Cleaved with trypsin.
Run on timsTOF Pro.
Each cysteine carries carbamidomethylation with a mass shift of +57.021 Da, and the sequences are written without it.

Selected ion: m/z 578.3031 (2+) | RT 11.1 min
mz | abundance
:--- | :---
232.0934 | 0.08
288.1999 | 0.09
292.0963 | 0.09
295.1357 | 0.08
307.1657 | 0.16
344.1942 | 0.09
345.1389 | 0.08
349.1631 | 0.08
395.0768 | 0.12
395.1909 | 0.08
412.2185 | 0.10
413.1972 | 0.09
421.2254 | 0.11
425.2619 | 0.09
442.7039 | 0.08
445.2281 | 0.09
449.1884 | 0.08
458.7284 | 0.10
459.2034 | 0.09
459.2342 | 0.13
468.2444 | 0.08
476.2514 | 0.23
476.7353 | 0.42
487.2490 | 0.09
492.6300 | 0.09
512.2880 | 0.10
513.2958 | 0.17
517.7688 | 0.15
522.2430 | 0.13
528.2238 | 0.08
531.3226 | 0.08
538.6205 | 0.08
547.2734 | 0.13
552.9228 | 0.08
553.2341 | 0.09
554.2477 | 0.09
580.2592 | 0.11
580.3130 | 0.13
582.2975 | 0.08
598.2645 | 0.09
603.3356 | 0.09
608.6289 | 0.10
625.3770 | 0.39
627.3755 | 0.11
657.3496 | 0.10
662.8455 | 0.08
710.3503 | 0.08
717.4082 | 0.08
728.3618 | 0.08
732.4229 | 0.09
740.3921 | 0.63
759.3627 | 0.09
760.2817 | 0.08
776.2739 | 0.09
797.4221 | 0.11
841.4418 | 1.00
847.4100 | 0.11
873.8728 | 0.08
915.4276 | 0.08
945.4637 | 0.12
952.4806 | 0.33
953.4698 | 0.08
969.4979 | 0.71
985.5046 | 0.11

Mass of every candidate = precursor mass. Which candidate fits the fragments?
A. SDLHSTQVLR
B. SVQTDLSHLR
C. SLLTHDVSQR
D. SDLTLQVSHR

B fits best. Matched b and y fragment ions: 1 for A, 8 for B, 0 for C and 0 for D.

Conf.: 0.99
Explained peaks: 288.20 is y2 | 345.14 is int. QTD | 412.22 is y7-H2O^2 | 421.23 is y7^2 | 425.26 is y3 | 476.25 is y8-H2O^2 | 476.74 is y8-NH3^2 | 512.29 is y4 | 625.38 is y5 | 740.39 is y6 | 841.44 is y7 | 952.48 is y8-NH3 | 969.50 is y8